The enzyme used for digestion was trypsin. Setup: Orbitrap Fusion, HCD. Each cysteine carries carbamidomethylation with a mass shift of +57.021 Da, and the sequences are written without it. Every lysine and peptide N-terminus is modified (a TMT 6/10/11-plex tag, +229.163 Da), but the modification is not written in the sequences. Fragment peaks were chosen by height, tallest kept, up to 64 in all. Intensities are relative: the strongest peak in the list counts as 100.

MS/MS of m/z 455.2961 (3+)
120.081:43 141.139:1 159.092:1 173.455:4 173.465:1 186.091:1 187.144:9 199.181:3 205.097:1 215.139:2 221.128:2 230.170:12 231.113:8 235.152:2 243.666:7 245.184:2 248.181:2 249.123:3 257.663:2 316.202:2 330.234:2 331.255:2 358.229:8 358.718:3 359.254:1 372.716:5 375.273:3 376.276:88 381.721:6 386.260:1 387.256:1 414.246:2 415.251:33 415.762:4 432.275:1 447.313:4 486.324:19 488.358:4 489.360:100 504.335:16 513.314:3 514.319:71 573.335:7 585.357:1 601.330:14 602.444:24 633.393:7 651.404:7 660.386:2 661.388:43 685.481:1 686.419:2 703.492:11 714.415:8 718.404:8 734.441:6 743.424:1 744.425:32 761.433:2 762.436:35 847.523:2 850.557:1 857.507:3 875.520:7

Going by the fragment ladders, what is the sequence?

A neutral mass of 1362.866 Da follows from the precursor at m/z 455.2961 with charge 3+.

y ions read from the C-terminal end; the starting point is water plus a proton (19.018):
y1 376.276: +357.258 = K(+229.16)
y2 489.360: +113.084 = L/I
y3 602.444: +113.084 = L/I
y4 703.492: +101.048 = T
y5 850.557: +147.065 = F
From the final y ion to the whole peptide (MH+): 513.32 = possibly Q + R, after taking off the terminal +229.16 (order not shown)

b ions read from the N-terminal end; the starting point is a proton (1.007):
b1 358.229: +357.222 = Q with the terminal +229.16
b2 415.251: +57.022 = G
b3 514.319: +99.068 = V
b4 661.388: +147.069 = F
b5 762.436: +101.048 = T
b6 875.520: +113.084 = L/I
From the final b ion to the full peptide (MH+, water subtracted): 470.34 = possibly K(+229.16) + L/I (order not shown)

The spectrum is assigned to QGVFTLLK, calculated mass 1362.864 Da. Note that the steps do not separate L from I.

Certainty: very strong
Interpreted peaks: [(120.081, "Imm-F"), (187.144, "internal-TL-CO"), (215.139, "internal-TL"), (221.128, "internal-FT-CO"), (230.170, "cleaved tag"), (231.113, "internal-FT-H2O"), (245.184, "y2++"), (249.123, "internal-FT"), (330.234, "a1"), (358.229, "b1"), (359.254, "y1-NH3"), (376.276, "y1"), (387.256, "a2"), (415.251, "b2"), (486.324, "a3"), (489.360, "y2"), (514.319, "b3"), (602.444, "y3"), (633.393, "a4"), (661.388, "b4"), (685.481, "y4-H2O"), (703.492, "y4"), (734.441, "a5"), (744.425, "b5-H2O"), (762.436, "b5"), (847.523, "a6"), (850.557, "y5"), (857.507, "b6-H2O"), (875.520, "b6")]
Probable second peptide in the scan: GAGWLFGAK (3+, m/z 455.61): y2 447.313, y3 504.335, b4 601.330, y4 651.404, b5 714.415